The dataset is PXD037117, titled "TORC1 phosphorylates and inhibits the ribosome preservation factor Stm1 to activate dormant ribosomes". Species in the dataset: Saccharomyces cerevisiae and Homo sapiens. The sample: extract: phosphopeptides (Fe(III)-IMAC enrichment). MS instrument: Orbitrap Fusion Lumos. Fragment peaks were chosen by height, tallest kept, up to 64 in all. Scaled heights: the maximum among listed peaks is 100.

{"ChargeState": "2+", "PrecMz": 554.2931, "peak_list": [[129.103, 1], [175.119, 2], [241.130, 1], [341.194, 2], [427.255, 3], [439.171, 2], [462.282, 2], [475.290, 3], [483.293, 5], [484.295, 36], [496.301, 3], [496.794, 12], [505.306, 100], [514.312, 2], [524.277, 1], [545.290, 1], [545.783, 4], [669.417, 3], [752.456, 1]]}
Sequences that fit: unassigned
Observed mass: 1106.572 Da